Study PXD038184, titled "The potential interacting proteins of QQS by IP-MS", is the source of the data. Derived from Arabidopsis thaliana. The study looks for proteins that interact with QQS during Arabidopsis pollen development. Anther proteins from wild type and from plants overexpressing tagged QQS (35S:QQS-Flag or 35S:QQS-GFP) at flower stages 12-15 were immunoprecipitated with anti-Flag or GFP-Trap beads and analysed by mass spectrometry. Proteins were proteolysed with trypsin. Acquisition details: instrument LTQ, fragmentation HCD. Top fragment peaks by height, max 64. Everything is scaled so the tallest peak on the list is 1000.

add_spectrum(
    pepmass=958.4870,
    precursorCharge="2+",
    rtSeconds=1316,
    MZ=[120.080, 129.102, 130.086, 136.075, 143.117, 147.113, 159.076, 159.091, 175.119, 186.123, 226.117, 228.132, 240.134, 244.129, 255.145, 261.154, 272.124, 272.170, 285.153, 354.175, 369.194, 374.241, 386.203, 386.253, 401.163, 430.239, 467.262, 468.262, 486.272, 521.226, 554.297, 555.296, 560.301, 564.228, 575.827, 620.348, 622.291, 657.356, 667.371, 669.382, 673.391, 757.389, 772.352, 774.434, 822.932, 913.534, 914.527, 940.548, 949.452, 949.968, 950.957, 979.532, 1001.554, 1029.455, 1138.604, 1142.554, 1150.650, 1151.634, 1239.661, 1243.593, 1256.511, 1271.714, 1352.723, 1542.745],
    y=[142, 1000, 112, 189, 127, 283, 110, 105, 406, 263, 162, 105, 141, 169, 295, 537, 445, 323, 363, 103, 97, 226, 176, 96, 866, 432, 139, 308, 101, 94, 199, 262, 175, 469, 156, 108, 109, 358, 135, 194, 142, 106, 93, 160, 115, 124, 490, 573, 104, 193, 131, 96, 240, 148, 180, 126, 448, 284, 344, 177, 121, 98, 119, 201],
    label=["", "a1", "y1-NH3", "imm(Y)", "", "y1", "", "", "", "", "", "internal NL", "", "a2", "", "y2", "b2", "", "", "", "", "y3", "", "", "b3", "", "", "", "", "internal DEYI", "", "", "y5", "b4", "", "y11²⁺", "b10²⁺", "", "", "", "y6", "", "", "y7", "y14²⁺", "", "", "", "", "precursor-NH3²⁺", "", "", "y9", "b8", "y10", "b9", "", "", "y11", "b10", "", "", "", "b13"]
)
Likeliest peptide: (cam)-VDEYITHNLTLGEINK
Conf.: about even
Other contenders: VD(cam)EYITHNLTLGEINK (less likely)
Positional isomers that this scan does not fully resolve.